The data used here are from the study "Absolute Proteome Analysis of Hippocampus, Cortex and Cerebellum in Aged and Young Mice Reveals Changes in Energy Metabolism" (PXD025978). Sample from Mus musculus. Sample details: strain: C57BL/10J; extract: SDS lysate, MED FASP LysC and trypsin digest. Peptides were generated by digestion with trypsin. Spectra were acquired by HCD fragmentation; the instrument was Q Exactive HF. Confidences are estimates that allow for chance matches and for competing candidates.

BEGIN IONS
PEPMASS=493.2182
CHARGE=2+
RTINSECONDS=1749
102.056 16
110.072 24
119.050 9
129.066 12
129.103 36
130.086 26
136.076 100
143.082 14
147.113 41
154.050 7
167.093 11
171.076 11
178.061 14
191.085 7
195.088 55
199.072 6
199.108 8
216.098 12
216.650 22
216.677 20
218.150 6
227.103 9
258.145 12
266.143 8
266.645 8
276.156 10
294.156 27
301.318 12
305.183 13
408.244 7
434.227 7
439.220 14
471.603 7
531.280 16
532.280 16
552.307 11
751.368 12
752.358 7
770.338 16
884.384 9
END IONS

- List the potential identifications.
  {"TNCDLYEK": 0.99}

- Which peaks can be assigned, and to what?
  147.11 [y1], 276.16 [y2], 439.22 [y3], 552.31 [y4], 770.34 [y6], 884.38 [y7], 216.10 [b2], 129.10 [y1-H2O], 130.09 [y1-NH3], 258.15 [y2-H2O], 199.07 [b2-NH3], 102.06 [Imm-E], 136.08 [Imm-Y]

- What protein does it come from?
  Albumin (Alb, P07724), residues 414 to 421.

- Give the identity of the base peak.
  The peak at m/z 136.076 belongs to Imm-Y, i.e. the immonium ion of tyrosine.

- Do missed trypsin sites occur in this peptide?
  None were missed.